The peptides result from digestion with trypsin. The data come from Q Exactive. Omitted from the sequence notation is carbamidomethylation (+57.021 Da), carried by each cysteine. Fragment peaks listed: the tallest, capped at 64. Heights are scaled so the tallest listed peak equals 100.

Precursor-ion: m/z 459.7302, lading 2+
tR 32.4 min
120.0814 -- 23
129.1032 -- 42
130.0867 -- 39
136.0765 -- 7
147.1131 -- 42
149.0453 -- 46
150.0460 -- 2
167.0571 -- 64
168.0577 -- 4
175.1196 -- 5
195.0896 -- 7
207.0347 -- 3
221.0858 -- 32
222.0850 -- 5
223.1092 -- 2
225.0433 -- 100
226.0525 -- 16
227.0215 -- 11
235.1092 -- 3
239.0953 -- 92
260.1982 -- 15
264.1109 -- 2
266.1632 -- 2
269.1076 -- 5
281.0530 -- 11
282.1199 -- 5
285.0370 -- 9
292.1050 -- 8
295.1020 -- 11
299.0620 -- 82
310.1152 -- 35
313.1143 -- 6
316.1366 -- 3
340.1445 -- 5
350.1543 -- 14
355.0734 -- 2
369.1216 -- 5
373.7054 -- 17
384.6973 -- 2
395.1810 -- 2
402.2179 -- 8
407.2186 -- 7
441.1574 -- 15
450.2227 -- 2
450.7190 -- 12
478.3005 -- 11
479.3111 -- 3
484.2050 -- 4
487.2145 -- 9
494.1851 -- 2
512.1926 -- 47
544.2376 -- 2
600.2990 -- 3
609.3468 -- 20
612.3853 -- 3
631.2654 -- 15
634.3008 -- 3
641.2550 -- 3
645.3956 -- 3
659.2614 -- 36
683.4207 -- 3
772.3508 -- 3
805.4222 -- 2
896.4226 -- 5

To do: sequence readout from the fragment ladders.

The precursor ion at m/z 459.7302 carries charge 2+, so its neutral mass is 917.446 Da.

Beginning at water plus a proton (19.018), read the y ions from the C-terminus:
y1 147.1131: +128.0953 = K
y2 260.1982: +113.0851 = L/I
y4 478.3005: +218.1023 = a gap that could be A + F
y5 609.3468: +131.0463 = M
Remainder from the last y ion to MH+: 309.11 = residues left unassigned

b ladder, read from the N-terminal end, beginning with a proton (1.007):
b? 310.1152: +309.1079 = residues left unassigned
b? 441.1574: +131.0422 = M
b? 512.1926: +71.0352 = A
b? 659.2614: +147.0688 = F
b? 772.3508: +113.0894 = L/I
What remains between the final b ion and the whole peptide (MH+, less water)? 128.09 = K

Together the steps give [309.1079 Da]MAFLK, with each open stretch written as its mass. Read L as L or I.

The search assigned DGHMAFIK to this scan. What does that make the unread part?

309.1079 Da is DGH, whose residues add up to 309.107.
Its calculated mass is 917.443 Da, and the precursor gives 917.446.

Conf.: confident
Fragment annotation:
m/z 120.0814: F immonium
m/z 129.1032: y1-18
m/z 130.0867: y1-17
m/z 147.1131: y1
m/z 260.1982: y2
m/z 282.1199: a3
m/z 292.1050: b3-18
m/z 310.1152: b3
m/z 340.1445: HMA internal
m/z 350.1543: MAF internal
m/z 373.7054: y6^2
m/z 402.2179: y7^2
m/z 441.1574: b4
m/z 450.7190: precursor-18^2
m/z 478.3005: y4
m/z 487.2145: HMAF internal
m/z 494.1851: b5-18
m/z 512.1926: b5
m/z 609.3468: y5
m/z 631.2654: a6
m/z 641.2550: b6-18
m/z 659.2614: b6
m/z 772.3508: b7